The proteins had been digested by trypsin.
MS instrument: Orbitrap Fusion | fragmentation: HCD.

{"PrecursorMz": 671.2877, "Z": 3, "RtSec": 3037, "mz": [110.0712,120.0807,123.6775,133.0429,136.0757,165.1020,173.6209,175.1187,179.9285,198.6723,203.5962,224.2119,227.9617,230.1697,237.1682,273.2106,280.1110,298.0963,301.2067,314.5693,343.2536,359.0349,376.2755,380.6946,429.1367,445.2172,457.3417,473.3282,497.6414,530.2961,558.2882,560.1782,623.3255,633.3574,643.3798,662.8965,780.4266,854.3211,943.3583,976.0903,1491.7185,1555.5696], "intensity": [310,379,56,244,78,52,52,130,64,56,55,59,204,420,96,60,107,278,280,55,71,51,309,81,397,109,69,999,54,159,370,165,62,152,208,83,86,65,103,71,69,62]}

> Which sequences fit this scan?
C[Carbamidomethyl]HMMPASGAEC[Carbamidomethyl]FC[Carbamidomethyl]PK[TMT6plex]
Posterior probability: 99%

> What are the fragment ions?
110.07 [imm(H)], 120.08 [imm(F)], 133.04 [a1], 230.17 [tag ion], 237.17 [y2^2], 298.10 [b2], 376.28 [y1], 429.14 [b3], 473.33 [y2], 560.18 [b4], 633.36 [y3], 780.43 [y4], 943.36 [b9]

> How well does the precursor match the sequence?
By calculation the m/z is 671.2888, which means an error of -1.6 ppm.

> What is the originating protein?
Vitellogenin receptor Yl (yl, P98163), residues 321 to 335 (not unique: other genes encoding it, 1).

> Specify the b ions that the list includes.
b2, b3, b4 and b9.